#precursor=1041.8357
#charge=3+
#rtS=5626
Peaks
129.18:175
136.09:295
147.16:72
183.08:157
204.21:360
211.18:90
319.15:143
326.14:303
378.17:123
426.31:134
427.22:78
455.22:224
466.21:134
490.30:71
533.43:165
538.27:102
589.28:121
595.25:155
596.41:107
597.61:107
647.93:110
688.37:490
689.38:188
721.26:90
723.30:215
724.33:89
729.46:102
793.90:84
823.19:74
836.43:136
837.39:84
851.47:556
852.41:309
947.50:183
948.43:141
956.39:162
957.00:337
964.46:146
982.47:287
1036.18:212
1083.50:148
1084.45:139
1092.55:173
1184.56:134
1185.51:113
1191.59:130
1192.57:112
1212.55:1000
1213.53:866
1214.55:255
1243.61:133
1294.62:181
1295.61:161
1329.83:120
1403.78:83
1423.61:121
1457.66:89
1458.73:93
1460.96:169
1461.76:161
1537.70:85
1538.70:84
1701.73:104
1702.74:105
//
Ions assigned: y(1) 147.16, y(2) 204.21, y(3) 319.15, y(4) 466.21, y(5) 595.25, y(6) 723.30, y(7) 836.43, y(8) 964.46, y(9) 1092.55, y(10) 1191.59, y(11) 1294.62, y(11)^2 647.93, y(12) 1457.66, y(12)^2 729.46, y(13)^2 793.90, y(14) 1701.73, y(16)^2 956.39, b(4) 490.30, b(5) 589.28, b(6) 688.37, b(7)^2 426.31, b(8) 982.47, b(9) 1083.50, b(10) 1212.55, b(13) 1537.70, b(22)^2 1329.83, b(24)^2 1460.96, a(10) 1184.56, a(1) or y(1)-H2O 129.18, b(7) or y(14)^2 851.47, y(8)-NH3 or y(16)-H2O^2 947.50, prec-H2O^3 1036.18, immonium Y 136.09, b(6) 13C 689.38, y(6) 13C 724.33, y(7) 13C 837.39, y(10) 13C 1192.57, b(10) 13C 1213.53, y(11) 13C 1295.61, y(12) 13C 1458.73, b(13) 13C 1538.70, y(14) 13C 1702.74
Possible sequences:
1. RGFEVVYMTEPIDEYCVQQLKEFDGK, probability 99%
Formula: C140H211N33O44S2
Cleavages seen: 21 of 25
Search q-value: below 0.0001
Residues the ladder does not order: R1-E4, P11-I12

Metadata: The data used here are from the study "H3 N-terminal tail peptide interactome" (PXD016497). In terms of species, the sample is from Xenopus laevis. Recorded for this sample: material: egg extract; extract: biotinylated H3.3 N-terminal tail peptide pull-down, streptavidin beads. The proteins were cleaved with trypsin. Acquisition: HCD on Orbitrap Fusion. Fragment masses are of low resolution, good to about 0.5 m/z.